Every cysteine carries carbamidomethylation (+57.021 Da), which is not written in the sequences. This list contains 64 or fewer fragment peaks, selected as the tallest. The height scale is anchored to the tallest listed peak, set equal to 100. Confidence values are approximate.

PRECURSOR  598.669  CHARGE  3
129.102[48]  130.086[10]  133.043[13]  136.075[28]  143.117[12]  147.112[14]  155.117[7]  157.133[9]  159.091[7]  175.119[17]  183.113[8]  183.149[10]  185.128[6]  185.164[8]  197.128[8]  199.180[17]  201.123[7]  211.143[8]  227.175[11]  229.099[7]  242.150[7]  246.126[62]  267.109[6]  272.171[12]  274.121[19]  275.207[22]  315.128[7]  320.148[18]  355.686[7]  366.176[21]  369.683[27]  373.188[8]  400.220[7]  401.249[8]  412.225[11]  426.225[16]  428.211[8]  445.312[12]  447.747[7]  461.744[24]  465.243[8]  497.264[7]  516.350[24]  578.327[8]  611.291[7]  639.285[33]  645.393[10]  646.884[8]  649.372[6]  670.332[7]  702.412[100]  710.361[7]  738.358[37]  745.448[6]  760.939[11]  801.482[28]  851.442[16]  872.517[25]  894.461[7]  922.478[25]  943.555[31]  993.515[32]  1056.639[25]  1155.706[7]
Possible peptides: {"CLVEHVLAAVGEAGIKK": "99%"}
PTMs: only the fixed ones; Molecular formula: C79H136N22O23S; Theoretical neutral mass: 1792.9869 Da; Intensity explained: 76%; Bonds covered: 14 of 16; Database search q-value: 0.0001; Observed mass: 1792.985 Da
Fragment annotation:
129.102[48](y1-H2O)  130.086[10](y1-NH3)  133.043[13](a1)  136.075[28](unassigned)  143.117[12](unassigned)  147.112[14](y1)  155.117[7](unassigned)  157.133[9](int LA-CO)  159.091[7](unassigned)  175.119[17](unassigned)  183.113[8](unassigned)  183.149[10](unassigned)  185.128[6](int LA)  185.164[8](unassigned)  197.128[8](unassigned)  199.180[17](unassigned)  201.123[7](unassigned)  211.143[8](unassigned)  227.175[11](unassigned)  229.099[7](unassigned)  242.150[7](int AAV)  246.126[62](a2)  267.109[6](int EH)  272.171[12](unassigned)  274.121[19](b2)  275.207[22](y2)  315.128[7](int GEAG)  320.148[18](b5(2+))  355.686[7](unassigned)  366.176[21](int VEH)  369.683[27](b6(2+))  373.188[8](b3)  400.220[7](unassigned)  401.249[8](unassigned)  412.225[11](unassigned)  426.225[16](b7(2+))  428.211[8](unassigned)  445.312[12](y4)  447.747[7](unassigned)  461.744[24](b8(2+))  465.243[8](int VEHV)  497.264[7](b9(2+))  516.350[24](y5)  578.327[8](unassigned)  611.291[7](a5)  639.285[33](b5)  645.393[10](y6)  646.884[8](y13(2+))  649.372[6](unassigned)  670.332[7](unassigned)  702.412[100](y7)  710.361[7](a6)  738.358[37](b6)  745.448[6](unassigned)  760.939[11](y15(2+))  801.482[28](y8)  851.442[16](b7)  872.517[25](y9)  894.461[7](unassigned)  922.478[25](b8)  943.555[31](y10)  993.515[32](b9)  1056.639[25](y11)  1155.706[7](y12)

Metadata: Taxon: Moorella thermoacetica ATCC 39073. Sample details: strain: ATCC 39073; material: spores; treatment: sporulation at 55 °C; medium: meat liver agar; extract: total spore protein extract. The proteins underwent trypsin digestion. Instrument and fragmentation method: Exactive Plus, HCD.